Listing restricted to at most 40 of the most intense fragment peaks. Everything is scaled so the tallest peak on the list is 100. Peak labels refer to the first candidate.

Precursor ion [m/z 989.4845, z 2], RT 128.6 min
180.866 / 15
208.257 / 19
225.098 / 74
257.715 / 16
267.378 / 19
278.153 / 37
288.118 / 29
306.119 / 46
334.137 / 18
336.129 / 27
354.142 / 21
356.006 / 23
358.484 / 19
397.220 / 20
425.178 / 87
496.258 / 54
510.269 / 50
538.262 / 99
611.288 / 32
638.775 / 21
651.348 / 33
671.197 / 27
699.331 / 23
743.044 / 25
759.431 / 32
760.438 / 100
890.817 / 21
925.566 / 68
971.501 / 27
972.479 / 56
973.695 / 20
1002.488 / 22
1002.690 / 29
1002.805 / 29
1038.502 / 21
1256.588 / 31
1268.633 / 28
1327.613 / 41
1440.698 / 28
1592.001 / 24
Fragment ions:
278.153,y2
496.258,y4
611.288,y5
1256.588,y11
1327.613,y12
1440.698,y13
225.098,b2
354.142,b3
425.178,b4
538.262,b5
651.348,b6
336.129,b3-H2O
510.269,a5
288.118,SEA internal
334.137,DAF internal
Rank 1: HSEAIIASDQTTIDAFMK [99%]
Formula: C85H136N22O30S | Monoisotopic mass: 1976.9513 Da | Mass error: +1.6 ppm | Protein: Gamma-glutamyl phosphate reductase (proA, Q8KCE9) | Observed mass: 1976.954 Da | Order not shown by the fragments: H1-S2, S8-I13, A15-F16, M17-K18

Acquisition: This sample is of Chlorobaculum tepidum TLS origin. Protein cleavage by trypsin. The experiment used HCD for fragmentation.